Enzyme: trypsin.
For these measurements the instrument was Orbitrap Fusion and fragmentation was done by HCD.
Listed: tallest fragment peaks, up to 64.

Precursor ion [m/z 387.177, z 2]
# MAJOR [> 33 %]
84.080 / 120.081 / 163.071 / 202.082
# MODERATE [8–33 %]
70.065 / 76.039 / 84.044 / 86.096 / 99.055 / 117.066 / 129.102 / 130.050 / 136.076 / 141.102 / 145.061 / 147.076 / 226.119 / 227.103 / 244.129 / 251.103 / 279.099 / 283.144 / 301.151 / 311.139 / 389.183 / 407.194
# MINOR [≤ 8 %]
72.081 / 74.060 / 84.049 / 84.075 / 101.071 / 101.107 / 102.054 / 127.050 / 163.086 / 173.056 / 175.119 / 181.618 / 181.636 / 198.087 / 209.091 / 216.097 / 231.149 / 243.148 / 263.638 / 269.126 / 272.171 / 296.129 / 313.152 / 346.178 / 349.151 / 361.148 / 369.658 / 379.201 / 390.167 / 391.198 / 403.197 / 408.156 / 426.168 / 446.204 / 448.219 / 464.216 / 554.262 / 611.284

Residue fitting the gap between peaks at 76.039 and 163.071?
A gap of 87.032 fits serine (S), residue mass 87.032.

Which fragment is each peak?
y1 76.039
y2 163.071
b2 244.129
b3 407.194
b4 554.262
b5 611.284
y2-H2O 145.061
y3-H2O 202.082
y4-H2O 349.151
b2-H2O 226.119
b2-NH3 227.103
b3-H2O 389.183
b3-NH3 390.167
a1 101.107
a3 379.201
internal-DY-CO 251.103
internal-DY 279.099
internal-YF-CO 283.144
internal-YF 311.139
internal-DYF 426.168
immonium K-NH3 84.080
immonium F 120.081
immonium Y 136.076

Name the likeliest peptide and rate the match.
{"KDYFGSG": "very strong, 98%"}